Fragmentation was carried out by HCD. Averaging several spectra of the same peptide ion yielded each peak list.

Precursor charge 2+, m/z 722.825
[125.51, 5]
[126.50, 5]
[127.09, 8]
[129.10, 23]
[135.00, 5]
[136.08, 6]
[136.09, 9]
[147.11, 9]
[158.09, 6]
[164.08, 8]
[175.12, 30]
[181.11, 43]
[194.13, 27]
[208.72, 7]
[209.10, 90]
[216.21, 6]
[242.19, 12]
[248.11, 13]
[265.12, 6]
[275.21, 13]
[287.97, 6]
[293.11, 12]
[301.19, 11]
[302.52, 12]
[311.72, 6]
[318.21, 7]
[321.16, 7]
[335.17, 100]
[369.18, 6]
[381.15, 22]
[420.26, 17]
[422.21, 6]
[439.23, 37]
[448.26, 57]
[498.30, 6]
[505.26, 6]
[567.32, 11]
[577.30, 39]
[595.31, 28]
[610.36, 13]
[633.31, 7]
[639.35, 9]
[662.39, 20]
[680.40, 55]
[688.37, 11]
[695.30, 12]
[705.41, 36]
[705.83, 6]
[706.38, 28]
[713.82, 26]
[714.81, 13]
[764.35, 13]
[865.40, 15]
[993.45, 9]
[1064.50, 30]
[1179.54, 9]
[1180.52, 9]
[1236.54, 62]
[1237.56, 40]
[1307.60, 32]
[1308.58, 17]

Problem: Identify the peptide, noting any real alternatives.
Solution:
#1 HAGDAQTMQAC(cam)VR: 99%

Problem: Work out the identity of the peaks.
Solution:
mz,ion
158.09,y_1-NH3
175.12,y_1
181.11,a_2
209.10,b_2
248.11,b_3-H2O
381.15,b_4
505.26,y_4
633.31,y_5
713.82,parent-H2O++
764.35,y_6
865.40,y_7
993.45,y_8
1064.50,y_9
1179.54,y_10
1236.54,y_11
1237.56,y_11 M+1
1307.60,y_12
1308.58,y_12 M+1

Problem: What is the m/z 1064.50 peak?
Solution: The peak at m/z 1064.50 is y_9: the last 9 residues (AQTMQACVR), charge 1+.